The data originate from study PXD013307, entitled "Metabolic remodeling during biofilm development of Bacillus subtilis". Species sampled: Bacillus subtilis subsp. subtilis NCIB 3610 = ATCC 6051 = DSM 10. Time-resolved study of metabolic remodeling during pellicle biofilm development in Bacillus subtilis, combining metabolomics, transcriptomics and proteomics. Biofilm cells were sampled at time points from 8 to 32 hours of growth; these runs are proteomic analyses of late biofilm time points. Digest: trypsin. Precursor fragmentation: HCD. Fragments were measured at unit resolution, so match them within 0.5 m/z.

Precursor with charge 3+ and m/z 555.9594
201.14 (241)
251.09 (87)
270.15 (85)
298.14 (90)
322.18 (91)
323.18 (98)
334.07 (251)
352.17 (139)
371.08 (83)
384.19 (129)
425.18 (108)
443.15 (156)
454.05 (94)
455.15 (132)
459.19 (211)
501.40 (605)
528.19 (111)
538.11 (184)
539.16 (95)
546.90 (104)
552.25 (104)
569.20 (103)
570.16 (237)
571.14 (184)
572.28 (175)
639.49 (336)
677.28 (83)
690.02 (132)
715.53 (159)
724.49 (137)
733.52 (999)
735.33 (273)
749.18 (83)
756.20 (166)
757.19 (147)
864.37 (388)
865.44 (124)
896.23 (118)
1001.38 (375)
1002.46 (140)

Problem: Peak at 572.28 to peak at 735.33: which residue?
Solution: The spacing comes out at 163.05. That corresponds to tyrosine (Y), residue mass 163.06.

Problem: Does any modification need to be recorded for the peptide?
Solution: Negative.

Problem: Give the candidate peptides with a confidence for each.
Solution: SLSTYIHEYLGLNR
Match probability: 99%

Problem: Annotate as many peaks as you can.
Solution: 459.19 = y4, 572.28 = y5, 735.33 = y6, 864.37 = y7, 1001.38 = y8, 501.40 = y8²⁺, 639.49 = y10²⁺, 690.02 = y11²⁺, 733.52 = y12²⁺, 201.14 = b2, 552.25 = b5, 384.19 = y3-H2O, 724.49 = y12-H2O²⁺, 270.15 = b3-H2O, 371.08 = b4-H2O, 865.44 = y7 13C, 1002.46 = y8 13C

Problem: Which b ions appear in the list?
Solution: b2 and b5.

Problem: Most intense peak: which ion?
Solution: The peak at m/z 733.52 is y12²⁺: the last 12 residues (STYIHEYLGLNR), charge 2+.

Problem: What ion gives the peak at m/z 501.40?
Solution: The ion observed at m/z 501.40 is y8²⁺. It represents the last 8 residues (HEYLGLNR), charge 2+.

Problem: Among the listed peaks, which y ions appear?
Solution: y4, y5, y6, y7, y8, y10, y11 and y12.